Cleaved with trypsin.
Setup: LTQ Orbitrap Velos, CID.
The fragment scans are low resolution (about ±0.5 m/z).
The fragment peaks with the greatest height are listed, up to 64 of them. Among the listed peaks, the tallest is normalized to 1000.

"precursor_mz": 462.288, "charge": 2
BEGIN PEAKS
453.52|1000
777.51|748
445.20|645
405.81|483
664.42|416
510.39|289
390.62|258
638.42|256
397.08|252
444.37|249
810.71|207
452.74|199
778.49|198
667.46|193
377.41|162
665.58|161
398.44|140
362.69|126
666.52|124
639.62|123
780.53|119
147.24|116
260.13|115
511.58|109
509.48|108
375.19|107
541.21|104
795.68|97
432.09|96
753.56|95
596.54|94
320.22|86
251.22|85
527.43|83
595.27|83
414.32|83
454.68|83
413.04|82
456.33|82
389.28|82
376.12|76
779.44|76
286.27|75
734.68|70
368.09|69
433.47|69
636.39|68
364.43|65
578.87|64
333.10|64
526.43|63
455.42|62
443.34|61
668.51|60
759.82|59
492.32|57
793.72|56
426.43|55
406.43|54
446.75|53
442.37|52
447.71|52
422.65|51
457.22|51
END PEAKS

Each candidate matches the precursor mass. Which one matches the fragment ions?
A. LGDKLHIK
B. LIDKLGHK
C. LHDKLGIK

Answer: A, LGDKLHIK.

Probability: 99%
Fragment matches:
* 147.24 = y1
* 260.13 = y2
* 286.27 = b3
* 377.41 = y6(2+)
* 405.81 = y7(2+)
* 414.32 = b4
* 453.52 = parent-18(2+)
* 492.32 = y4-18
* 509.48 = b5-18
* 510.39 = y4
* 511.58 = y4+i
* 527.43 = b5
* 636.39 = a6
* 638.42 = y5
* 664.42 = b6
* 665.58 = b6+i
* 753.56 = y6
* 777.51 = b7
* 778.49 = b7+i
* 810.71 = y7